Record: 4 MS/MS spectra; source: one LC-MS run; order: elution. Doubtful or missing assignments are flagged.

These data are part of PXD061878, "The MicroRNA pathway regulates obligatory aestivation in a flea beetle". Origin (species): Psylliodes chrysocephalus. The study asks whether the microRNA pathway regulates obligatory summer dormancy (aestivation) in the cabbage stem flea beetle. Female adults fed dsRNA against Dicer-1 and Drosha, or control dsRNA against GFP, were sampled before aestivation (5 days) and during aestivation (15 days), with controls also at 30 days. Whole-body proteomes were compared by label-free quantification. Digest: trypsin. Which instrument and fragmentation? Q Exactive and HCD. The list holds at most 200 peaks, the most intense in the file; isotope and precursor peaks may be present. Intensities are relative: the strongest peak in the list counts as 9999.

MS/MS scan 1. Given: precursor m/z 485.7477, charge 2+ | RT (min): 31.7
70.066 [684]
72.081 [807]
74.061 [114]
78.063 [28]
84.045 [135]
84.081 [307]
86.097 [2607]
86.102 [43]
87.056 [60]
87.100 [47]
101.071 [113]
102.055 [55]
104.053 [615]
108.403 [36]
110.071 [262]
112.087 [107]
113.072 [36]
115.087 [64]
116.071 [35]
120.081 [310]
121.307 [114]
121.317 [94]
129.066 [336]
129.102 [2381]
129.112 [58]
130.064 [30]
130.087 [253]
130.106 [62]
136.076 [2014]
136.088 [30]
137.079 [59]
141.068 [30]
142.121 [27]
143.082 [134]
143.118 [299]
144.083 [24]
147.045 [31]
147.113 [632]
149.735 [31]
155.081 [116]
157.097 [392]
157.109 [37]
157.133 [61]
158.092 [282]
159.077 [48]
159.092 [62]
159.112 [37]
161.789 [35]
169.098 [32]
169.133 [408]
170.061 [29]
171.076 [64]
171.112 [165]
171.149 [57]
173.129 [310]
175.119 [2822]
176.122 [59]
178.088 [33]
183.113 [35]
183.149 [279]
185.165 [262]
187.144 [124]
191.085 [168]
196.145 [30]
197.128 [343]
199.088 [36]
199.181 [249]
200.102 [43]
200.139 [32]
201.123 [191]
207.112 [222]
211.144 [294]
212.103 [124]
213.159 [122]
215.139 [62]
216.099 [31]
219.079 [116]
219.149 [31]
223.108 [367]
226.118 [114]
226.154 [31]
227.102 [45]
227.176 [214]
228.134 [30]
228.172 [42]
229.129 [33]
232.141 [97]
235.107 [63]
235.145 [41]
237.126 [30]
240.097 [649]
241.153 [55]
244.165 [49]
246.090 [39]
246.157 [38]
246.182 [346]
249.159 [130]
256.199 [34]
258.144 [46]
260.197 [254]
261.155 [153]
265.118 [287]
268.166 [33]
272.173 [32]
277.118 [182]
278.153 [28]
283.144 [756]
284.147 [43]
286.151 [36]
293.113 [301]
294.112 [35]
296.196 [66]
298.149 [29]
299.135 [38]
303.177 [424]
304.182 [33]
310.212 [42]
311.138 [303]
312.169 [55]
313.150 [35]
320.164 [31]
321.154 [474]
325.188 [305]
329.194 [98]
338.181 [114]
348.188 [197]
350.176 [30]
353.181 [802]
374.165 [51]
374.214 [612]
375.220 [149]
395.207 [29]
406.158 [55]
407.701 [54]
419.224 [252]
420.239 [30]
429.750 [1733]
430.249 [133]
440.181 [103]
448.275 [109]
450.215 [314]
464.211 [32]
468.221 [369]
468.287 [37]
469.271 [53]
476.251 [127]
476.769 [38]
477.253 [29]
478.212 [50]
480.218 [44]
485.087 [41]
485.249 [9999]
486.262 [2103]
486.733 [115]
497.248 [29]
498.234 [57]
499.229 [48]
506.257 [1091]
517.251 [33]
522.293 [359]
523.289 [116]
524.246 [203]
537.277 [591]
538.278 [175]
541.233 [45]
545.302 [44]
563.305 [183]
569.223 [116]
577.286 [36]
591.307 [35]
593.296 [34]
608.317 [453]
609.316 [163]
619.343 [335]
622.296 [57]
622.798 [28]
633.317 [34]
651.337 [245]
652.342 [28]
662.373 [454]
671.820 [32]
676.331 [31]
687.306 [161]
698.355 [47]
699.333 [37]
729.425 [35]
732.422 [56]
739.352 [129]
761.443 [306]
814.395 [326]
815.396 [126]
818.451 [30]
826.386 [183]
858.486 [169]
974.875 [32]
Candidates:
1. GVYEFEVK [0.70]
Peak annotations: 72.081: imm(V), 84.045: imm(E-H2O), 84.081: imm(K-NH3), 102.055: imm(E), 120.081: imm(F), 129.102: a2, 130.087: y1-NH3, 136.076: imm(Y), 137.079: imm(Y) M+1, 147.113: y1, 157.097: b2, 228.172: y2-H2O, 246.182: y2, 320.164: b3, 406.158: int(EFE), 407.701: y6²⁺, 440.181: int(YEF), 522.293: y4, 569.223: int(YEFE), 651.337: y5, 652.342: y5 M+1, 814.395: y6, 815.396: y6 M+1
Likely interfering peptide: AGAGSATLSMAYAGAR, charge 3, m/z 485.57; its peaks: 129.066: b2, 175.119: y1, 200.102: b3, 246.157: y2, 303.177: y3, 374.214: y4, 537.277: y5, 608.317: y6, 739.352: y7, 826.386: y8

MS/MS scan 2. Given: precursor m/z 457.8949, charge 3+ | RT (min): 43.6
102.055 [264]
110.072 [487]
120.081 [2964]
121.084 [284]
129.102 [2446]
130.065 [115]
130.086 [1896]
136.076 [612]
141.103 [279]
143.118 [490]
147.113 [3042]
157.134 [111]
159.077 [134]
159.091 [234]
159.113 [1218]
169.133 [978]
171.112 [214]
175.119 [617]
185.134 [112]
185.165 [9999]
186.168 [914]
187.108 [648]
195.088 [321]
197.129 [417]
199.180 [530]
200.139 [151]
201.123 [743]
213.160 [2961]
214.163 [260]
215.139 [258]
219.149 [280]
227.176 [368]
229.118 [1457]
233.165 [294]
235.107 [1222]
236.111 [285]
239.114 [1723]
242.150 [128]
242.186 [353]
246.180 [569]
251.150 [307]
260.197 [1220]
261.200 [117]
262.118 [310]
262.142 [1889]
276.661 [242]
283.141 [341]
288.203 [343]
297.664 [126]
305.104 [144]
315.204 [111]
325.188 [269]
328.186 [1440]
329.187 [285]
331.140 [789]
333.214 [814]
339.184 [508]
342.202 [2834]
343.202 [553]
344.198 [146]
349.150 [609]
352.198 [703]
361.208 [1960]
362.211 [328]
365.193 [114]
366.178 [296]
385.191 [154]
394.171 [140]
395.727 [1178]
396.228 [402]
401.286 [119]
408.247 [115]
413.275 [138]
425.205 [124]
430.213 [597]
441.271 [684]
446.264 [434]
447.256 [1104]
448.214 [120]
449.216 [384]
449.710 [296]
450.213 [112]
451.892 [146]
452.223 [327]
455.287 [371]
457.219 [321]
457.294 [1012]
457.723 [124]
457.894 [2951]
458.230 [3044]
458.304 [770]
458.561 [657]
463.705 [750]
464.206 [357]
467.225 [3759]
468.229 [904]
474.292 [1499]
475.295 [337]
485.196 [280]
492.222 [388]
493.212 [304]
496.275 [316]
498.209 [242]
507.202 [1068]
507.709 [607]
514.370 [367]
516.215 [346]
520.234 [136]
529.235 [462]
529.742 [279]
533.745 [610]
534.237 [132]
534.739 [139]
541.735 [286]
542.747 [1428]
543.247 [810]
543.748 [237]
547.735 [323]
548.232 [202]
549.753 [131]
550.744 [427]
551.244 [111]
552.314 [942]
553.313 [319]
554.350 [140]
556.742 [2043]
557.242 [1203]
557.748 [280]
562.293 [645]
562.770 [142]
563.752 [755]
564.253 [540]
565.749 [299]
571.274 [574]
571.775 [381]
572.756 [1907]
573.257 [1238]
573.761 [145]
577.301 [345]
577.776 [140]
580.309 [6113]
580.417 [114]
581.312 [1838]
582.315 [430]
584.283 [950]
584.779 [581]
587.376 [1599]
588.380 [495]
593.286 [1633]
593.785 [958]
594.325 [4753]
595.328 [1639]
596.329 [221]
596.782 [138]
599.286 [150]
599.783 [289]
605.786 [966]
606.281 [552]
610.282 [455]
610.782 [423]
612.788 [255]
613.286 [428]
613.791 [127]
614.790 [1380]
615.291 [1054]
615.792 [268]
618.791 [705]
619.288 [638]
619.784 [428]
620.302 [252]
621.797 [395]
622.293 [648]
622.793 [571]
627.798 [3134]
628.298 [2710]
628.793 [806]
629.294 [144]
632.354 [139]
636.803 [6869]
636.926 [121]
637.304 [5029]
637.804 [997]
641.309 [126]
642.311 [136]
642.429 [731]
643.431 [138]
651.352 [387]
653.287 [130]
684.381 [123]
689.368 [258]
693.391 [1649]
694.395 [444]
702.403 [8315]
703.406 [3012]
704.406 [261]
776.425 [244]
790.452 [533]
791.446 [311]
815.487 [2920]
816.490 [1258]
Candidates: unassigned
A peptide near this m/z would explain some peaks: THLDLPVFNSVK, charge 3, m/z 457.25; its peaks: 147.113: y1, 239.114: b2, 246.180: y2, 333.214: y3, 352.198: b3, 447.256: y4, 467.225: b4, 580.309: b5, 594.325: y5, 693.391: y6, 776.425: b7

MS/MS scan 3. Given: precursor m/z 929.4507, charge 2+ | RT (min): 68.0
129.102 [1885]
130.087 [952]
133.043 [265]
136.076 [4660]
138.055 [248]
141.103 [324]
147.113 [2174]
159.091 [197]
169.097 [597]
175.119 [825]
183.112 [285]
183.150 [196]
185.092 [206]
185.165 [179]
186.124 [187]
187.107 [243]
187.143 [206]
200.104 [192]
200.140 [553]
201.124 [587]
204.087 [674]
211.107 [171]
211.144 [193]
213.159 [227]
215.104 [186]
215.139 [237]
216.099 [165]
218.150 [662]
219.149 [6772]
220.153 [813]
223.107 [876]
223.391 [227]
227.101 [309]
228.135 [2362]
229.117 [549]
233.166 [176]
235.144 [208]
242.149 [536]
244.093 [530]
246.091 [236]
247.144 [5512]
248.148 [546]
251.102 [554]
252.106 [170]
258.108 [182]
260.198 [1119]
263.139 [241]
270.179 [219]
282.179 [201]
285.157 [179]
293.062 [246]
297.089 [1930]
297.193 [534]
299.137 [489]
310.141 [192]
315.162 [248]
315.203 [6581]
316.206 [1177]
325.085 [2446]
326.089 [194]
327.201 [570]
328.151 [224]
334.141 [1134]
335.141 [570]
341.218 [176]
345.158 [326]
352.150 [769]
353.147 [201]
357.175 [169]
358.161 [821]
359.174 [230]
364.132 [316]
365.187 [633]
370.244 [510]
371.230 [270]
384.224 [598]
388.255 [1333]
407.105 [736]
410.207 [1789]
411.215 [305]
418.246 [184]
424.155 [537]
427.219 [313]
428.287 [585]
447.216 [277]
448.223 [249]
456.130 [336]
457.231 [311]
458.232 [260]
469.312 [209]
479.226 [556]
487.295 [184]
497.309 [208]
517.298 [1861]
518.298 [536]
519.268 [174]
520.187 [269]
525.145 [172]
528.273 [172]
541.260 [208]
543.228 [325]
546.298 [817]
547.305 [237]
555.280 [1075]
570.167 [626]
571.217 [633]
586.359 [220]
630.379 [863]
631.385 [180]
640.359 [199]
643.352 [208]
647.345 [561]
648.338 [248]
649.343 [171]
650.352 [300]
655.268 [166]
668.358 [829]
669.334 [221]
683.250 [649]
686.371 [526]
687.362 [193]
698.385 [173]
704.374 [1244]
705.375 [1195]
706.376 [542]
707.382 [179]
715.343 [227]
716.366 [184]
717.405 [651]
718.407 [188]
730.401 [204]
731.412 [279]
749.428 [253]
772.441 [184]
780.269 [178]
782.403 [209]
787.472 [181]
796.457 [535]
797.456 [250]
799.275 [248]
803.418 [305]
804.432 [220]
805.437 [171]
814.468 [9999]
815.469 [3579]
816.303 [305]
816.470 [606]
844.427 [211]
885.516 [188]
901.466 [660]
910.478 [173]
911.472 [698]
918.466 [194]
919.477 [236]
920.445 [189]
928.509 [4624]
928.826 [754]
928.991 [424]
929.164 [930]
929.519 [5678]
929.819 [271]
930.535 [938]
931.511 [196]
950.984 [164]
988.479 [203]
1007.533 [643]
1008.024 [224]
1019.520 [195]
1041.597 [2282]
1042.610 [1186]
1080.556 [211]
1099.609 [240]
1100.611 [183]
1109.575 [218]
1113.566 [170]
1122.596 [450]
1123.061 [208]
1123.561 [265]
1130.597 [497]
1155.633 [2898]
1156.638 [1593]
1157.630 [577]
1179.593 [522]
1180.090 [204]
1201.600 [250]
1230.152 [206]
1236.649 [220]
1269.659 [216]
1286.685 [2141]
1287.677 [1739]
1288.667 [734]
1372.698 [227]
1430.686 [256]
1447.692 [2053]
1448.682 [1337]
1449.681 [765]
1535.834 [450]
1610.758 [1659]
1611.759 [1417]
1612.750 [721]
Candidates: no peptide assigned

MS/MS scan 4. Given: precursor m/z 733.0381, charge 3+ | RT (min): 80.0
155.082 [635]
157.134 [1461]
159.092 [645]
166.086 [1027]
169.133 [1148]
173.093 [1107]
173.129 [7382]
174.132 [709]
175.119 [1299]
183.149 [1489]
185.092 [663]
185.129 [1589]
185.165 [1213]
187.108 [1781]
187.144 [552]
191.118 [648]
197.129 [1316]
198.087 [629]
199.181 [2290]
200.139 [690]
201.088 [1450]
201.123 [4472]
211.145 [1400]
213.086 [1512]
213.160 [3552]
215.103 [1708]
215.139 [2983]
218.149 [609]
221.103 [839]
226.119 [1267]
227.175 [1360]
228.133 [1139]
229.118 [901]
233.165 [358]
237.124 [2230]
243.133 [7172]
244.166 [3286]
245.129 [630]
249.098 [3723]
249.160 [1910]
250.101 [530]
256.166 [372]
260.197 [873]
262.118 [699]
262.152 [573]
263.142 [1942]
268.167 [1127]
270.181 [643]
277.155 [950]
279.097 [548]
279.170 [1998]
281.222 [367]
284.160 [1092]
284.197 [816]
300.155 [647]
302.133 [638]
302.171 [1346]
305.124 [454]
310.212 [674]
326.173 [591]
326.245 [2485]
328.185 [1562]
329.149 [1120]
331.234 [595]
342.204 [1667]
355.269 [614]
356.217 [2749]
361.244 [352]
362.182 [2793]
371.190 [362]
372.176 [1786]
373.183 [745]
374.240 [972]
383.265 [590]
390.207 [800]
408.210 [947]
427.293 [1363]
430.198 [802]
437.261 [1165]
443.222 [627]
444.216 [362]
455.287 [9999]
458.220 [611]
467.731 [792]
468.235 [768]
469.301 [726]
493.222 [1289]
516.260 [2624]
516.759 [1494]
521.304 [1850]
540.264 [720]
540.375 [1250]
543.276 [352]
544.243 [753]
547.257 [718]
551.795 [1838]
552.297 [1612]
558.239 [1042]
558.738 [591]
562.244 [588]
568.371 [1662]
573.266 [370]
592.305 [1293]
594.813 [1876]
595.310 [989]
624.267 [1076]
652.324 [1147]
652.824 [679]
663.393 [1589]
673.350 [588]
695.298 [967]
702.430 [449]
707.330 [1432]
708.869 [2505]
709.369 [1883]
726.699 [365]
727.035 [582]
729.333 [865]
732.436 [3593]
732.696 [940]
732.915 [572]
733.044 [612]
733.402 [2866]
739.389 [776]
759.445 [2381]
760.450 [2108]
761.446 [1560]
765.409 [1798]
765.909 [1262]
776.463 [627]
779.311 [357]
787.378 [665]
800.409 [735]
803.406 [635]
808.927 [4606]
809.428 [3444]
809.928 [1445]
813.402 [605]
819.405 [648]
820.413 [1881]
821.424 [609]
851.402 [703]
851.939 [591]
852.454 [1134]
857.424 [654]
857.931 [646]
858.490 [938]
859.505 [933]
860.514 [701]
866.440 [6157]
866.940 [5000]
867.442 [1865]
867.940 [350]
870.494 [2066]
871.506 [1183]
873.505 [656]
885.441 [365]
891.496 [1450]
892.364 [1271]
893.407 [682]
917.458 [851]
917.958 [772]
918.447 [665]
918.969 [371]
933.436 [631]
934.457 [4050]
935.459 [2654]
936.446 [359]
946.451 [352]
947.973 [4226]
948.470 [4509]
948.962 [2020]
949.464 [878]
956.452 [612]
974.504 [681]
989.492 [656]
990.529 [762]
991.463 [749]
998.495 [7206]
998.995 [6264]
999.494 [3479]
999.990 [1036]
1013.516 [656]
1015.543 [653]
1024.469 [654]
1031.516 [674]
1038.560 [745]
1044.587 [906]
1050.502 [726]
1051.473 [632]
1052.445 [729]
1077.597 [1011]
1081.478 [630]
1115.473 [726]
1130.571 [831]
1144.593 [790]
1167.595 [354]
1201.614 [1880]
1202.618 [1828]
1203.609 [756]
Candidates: no peptide assigned